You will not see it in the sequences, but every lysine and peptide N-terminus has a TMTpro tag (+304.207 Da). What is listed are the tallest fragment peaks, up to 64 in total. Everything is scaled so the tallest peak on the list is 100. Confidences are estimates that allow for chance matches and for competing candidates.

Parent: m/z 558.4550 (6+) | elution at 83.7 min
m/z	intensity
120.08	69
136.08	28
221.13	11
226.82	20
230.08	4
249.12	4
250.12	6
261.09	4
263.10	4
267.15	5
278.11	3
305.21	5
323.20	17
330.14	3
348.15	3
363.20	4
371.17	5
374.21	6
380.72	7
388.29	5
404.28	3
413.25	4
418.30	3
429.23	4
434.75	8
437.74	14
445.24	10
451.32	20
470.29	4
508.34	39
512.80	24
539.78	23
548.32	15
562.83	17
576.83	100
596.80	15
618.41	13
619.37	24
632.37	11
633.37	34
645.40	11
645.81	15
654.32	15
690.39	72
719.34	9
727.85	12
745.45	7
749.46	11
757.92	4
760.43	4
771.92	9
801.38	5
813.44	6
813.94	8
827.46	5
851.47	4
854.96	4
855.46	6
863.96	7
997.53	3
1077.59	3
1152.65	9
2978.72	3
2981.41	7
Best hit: FRPYVGAGINYTTFFDNGFNDHGK
P(correct): 0.99
PTMs: only the fixed ones | Formula: C143[13C]14H223N35[15N]4O42 | Theoretical neutral mass: 3344.6864 Da | Precursor mass error: -0.0 ppm | Intensity explained: 77% | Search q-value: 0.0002 | Precursor neutral mass: 3344.686 Da
Fragment ions:
576.83  b8²⁺
690.39  b10²⁺
120.08  immonium F
508.34  y2
633.37  b9²⁺
136.08  immonium Y
512.80  b6²⁺
539.78  y7²⁺
451.32  y1
323.20  y3²⁺
654.32  y9²⁺
548.32  b7²⁺
645.81  y9-NH3²⁺
596.80  y8²⁺
437.74  y5²⁺
727.85  y10²⁺
221.13  int(TF-CO)
645.40  y3
771.92  b11²⁺
1152.65  b8
719.34  y10-NH3²⁺
813.94  b12-H2O²⁺ M+1
434.75  b4²⁺
380.72  y4²⁺
863.96  b13-H2O²⁺
813.44  b12-H2O²⁺
250.12  int(NY-CO)
305.21  whole tag
801.38  y11²⁺
760.43  y4
429.23  y5-NH3²⁺
263.10  int(FD)
230.08  int(DN)
249.12  int(TF)
851.47  b4-NH3
278.11  int(NY)

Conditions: The digesting enzyme was trypsin. MS used: Orbitrap Fusion Lumos.